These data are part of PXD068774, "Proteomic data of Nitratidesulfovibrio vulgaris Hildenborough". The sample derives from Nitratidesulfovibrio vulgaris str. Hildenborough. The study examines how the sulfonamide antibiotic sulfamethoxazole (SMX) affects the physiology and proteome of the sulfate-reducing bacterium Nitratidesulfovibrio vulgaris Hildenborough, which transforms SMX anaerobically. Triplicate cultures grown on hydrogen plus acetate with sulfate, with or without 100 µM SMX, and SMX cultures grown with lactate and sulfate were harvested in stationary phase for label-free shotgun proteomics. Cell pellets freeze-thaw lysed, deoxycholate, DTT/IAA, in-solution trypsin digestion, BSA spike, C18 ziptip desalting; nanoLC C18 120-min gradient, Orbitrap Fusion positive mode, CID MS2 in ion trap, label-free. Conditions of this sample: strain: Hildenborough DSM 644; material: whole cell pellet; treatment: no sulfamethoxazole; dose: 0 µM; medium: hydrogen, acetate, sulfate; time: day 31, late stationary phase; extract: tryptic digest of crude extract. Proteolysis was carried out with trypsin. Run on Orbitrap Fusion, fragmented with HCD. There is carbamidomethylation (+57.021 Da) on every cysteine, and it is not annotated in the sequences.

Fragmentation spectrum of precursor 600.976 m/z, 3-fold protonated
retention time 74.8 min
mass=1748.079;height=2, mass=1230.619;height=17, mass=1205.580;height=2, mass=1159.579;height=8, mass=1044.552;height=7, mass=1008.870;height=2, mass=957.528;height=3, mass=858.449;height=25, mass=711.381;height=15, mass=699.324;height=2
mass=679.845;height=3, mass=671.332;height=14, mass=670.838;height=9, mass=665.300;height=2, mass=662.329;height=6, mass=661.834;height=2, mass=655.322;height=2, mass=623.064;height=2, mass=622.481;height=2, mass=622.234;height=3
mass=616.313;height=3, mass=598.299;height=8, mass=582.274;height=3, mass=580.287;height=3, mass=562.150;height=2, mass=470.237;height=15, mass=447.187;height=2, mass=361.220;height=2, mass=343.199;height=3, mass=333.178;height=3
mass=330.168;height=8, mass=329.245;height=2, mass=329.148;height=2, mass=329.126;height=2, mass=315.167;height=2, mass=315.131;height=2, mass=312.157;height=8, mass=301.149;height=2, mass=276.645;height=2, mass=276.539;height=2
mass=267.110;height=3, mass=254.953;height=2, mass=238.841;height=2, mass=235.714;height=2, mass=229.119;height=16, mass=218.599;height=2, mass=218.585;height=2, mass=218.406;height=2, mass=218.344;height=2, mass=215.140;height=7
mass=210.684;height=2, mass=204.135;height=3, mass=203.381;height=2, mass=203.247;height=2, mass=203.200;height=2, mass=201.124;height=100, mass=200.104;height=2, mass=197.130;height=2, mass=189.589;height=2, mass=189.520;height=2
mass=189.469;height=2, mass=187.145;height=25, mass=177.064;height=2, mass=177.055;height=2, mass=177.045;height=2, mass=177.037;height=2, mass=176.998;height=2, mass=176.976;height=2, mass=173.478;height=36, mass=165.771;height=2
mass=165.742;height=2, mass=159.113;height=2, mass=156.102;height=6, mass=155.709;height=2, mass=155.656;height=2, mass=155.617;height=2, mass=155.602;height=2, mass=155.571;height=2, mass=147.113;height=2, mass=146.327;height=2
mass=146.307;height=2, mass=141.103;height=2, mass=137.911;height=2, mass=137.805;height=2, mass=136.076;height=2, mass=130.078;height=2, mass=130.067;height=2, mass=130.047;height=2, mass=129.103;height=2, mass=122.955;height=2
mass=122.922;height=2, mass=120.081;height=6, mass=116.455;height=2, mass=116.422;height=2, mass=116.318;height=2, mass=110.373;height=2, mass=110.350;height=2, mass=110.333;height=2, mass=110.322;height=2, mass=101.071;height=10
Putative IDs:
1) DITLQADSVFLQHEGK: 99%
Calculated mass: 1799.9054 Da
Matched intensity: 65%
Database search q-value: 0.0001
Protein match: Conserved domain protein (DVU_0949, Q72DI0)
Position in protein: 71-86
Taxon: Nitratidesulfovibrio vulgaris
Order not shown by the fragments: D1-I2
Matched peaks:
101.071  Imm-Q
120.081  Imm-F
129.103  y1-H2O+
147.113  y1+
187.145  internal IT-CO
197.130  internal IT-H2O
200.104  internal QA
201.124  a2+
204.135  y2+
215.140  internal IT
229.119  b2+
267.110  internal HE
312.157  b3-H2O+
315.131  internal QAD
315.167  y3-H2O+
330.168  b3+
333.178  y3+
343.199  internal TLQ
470.237  y4+
580.287  y10++
598.299  y5+
670.838  y12-H2O++
671.332  y12-NH3++
679.845  y12++
711.381  y6+
858.449  y7+
957.528  y8+
1044.552  y9+
1159.579  y10+
1230.619  y11+